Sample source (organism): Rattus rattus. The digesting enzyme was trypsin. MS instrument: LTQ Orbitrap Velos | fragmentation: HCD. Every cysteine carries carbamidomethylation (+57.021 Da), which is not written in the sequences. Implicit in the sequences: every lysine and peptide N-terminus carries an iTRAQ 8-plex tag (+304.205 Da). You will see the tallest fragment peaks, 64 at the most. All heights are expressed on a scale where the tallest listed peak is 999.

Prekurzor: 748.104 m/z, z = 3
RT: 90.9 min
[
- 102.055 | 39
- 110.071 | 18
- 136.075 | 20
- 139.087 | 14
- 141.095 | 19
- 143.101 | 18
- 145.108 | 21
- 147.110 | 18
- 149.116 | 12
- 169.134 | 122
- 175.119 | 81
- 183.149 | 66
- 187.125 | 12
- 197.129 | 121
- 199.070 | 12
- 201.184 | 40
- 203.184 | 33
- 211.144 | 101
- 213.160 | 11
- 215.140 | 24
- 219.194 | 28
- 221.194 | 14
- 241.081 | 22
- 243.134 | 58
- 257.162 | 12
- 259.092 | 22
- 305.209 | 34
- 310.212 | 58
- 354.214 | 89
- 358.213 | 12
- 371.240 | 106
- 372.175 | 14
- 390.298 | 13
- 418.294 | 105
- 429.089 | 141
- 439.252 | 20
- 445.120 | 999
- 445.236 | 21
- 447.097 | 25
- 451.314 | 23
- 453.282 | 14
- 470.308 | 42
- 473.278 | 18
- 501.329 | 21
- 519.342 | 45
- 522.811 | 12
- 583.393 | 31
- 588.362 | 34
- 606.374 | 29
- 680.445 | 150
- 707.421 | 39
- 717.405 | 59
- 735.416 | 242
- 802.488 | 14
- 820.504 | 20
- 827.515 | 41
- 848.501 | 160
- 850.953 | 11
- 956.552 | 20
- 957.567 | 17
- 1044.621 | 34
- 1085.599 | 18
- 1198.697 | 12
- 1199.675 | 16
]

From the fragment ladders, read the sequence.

With m/z 748.104 and charge 3+, the precursor has a neutral mass of 2241.290 Da.

y-ion ladder, read starting at the C-terminus, from H2O plus a proton (19.018):
y1 175.119: +156.101 = R
y3 371.240: +196.121 = a gap, perhaps P + V
y4 470.308: +99.068 = V
y5 583.393: +113.085 = L/I
y6 680.445: +97.052 = P
y7 827.515: +147.070 = F
y8 956.552: +129.037 = E
y9 1085.599: +129.047 = E
y10 1198.697: +113.098 = L/I
Whole peptide (MH+) minus the last y ion: 1043.60 = an unread stretch

Reading the b ions from the N-terminus, with a proton (1.007) as the start:
b1 418.294: +417.287 = L/I with the terminal +304.21
b2 519.342: +101.048 = T
b3 606.374: +87.032 = S
b4 735.416: +129.042 = E
b5 848.501: +113.085 = L/I
b7 1044.621: +196.120 = a gap, perhaps P + V

Combined: LTSEL[196.120]LEEFPLV[196.121]R. These steps give only the mass of each gap. L stands for leucine or isoleucine, which have the same mass.

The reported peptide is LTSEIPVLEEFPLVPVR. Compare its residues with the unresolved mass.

PV weighs 196.121, for the gap of 196.120.
PV weighs 196.121, for the gap of 196.121.
Whole peptide: calculated 2241.293 Da, measured 2241.290.

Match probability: 0.99
Matched peaks: 102.055 immonium E, 175.119 y1, 257.162 y2-NH3, 305.209 cleaved tag, 310.212 int IPV, 354.214 y3-NH3, 358.213 int FPL, 371.240 y3, 372.175 int LEE, 390.298 a1, 418.294 b1, 439.252 int EIPV, 453.282 y4-NH3, 470.308 y4, 501.329 b2-H2O, 519.342 b2, 583.393 y5, 588.362 b3-H2O, 606.374 b3, 680.445 y6, 707.421 a4, 717.405 b4-H2O, 735.416 b4, 820.504 a5, 827.515 y7, 848.501 b5, 956.552 y8, 957.567 y8 M+1, 1044.621 b7, 1085.599 y9, 1198.697 y10